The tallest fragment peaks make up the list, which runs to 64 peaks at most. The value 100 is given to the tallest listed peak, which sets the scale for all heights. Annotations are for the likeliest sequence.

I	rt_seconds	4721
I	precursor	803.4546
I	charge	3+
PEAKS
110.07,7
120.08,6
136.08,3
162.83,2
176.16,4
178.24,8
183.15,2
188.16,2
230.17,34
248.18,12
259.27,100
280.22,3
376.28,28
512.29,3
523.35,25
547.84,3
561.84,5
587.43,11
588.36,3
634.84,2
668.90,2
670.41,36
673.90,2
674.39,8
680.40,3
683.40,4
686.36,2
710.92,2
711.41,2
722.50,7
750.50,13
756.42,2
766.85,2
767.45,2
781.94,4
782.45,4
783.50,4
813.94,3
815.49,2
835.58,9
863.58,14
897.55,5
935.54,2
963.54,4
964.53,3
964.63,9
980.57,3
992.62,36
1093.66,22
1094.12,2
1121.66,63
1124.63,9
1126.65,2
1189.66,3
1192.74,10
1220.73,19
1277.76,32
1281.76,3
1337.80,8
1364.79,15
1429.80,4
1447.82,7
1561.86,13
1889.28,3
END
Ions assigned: 120.08 [imm. F], 136.08 [imm. Y], 230.17 [intact tag], 376.28 [y1], 523.35 [y2], 587.43 [b1], 670.41 [y3], 673.90 [b8-H2O++], 674.39 [b8-NH3++], 722.50 [a2], 750.50 [b2], 756.42 [b9++], 783.50 [y4], 835.58 [a3], 863.58 [b3], 897.55 [y5], 964.63 [a4], 992.62 [b4], 1121.66 [b5], 1124.63 [y8-CH4SO], 1192.74 [a6], 1220.73 [b6], 1277.76 [b7], 1364.79 [b8], 1447.82 [b9-CH4SO], 1561.86 [b10-CH4SO]
Peptide: (+229.16)-K(+229.16)YIEEVGSM(+15.99)NIFFK(+229.16)
Reliability: 0.99
Modified residues: a TMT 6/10/11-plex tag on the N-terminus, a TMT 6/10/11-plex tag on K1, oxidation on M9 and a TMT 6/10/11-plex tag on K14; Molecular formula: C104[13C]12H181N20[15N]3O29S; Error: -0.4 ppm; Share of listed intensity explained: 63%; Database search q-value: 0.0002; Source protein: Branched-chain-amino-acid aminotransferase 2 (ilvK, P39576); Taxon: Bacillus subtilis

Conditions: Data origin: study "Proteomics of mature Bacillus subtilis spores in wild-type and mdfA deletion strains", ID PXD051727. Sample: Bacillus subtilis PY79. Sample conditions: strain: PY79; material: mature spores; extract: high pH reversed-phase peptide fraction; fraction: 7. The peptides come from proteins digested with trypsin. The instrument in this experiment was Orbitrap Fusion.